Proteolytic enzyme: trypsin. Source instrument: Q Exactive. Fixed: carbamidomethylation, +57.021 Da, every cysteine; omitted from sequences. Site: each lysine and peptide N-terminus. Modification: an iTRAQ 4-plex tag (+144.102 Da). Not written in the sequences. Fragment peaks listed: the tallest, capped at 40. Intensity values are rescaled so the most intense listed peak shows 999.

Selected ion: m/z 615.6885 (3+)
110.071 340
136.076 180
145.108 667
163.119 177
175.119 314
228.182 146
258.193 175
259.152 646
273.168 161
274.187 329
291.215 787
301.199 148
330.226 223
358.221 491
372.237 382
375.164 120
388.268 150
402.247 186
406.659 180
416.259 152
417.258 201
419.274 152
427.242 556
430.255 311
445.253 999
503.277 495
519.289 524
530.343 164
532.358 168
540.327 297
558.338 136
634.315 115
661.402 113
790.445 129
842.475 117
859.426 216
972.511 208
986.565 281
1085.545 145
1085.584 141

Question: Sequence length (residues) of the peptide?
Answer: It contains 11 residues.

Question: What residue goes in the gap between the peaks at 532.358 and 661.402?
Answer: Spacing 129.044 -> glutamate (E), residue mass 129.043.

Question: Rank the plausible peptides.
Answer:
- QQWKPVEELQK (confidence 0.99)

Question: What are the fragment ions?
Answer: 145.108: intact tag, 273.168: b1, 274.187: y1-NH3, 291.215: y1, 402.247: y2-NH3, 419.274: y2, 430.255: b4++, 532.358: y3, 661.402: y4, 790.445: y5, 842.475: b4-NH3, 986.565: y7

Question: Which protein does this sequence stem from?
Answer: Normal mucosa of esophagus-specific gene 1 protein (Nmes1, Q810Q5), residues 67 to 77.

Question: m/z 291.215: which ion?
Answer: m/z 291.215: y1, the last residue (K), charge 1+.

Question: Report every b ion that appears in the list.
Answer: b1 and b4.

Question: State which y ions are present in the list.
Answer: y1, y2, y3, y4, y5 and y7.